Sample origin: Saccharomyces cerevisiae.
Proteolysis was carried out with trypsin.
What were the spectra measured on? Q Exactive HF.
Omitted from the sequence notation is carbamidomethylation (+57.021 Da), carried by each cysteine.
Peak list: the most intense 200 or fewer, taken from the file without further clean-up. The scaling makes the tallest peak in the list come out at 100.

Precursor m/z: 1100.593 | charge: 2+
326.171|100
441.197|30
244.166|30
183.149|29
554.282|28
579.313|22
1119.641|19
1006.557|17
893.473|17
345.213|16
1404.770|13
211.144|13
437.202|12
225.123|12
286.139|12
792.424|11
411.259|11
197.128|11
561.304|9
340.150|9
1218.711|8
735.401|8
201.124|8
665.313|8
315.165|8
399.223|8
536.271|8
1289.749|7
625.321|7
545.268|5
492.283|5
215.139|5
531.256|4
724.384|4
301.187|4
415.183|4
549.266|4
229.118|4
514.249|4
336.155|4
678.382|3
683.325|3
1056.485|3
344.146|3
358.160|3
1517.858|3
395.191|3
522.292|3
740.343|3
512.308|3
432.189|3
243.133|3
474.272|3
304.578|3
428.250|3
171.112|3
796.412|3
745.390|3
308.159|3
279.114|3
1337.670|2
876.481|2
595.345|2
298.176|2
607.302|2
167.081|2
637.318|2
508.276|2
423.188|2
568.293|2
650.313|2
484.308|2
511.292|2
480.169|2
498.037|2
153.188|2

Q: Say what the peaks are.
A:
| m/z | ion |
|---|---|
| 244.166 | y2 |
| 345.213 | y3 |
| 492.283 | y4 |
| 579.313 | y5 |
| 678.382 | y6 |
| 735.401 | y7 |
| 792.424 | y8 |
| 893.473 | y9 |
| 1006.557 | y10 |
| 1119.641 | y11 |
| 1218.711 | y12 |
| 1289.749 | y13 |
| 1404.770 | y14 |
| 1517.858 | y15 |
| 243.133 | b2 |
| 358.160 | b3 |
| 568.293 | b5 |
| 683.325 | b6 |
| 796.412 | b7 |
| 474.272 | y4-H2O |
| 561.304 | y5-H2O |
| 225.123 | b2-H2O |
| 340.150 | b3-H2O |
| 437.202 | b4-H2O |
| 665.313 | b6-H2O |
| 215.139 | a2 |
| 286.139 | int. DAV |
| 315.165 | int. TGGV |
| 326.171 | int. LDP |
| 336.155 | int. SFT |
| 344.146 | int. DID |
| 399.223 | int. IDAV |
| 415.183 | int. DIDA |
| 441.197 | int. DPLD |
| 554.282 | int. PLDID |
| 625.321 | int. PLDIDA |

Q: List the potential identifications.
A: ELDPLDIDAVLLTGGVSFTPK
Confidence: firm
Other possibilities: -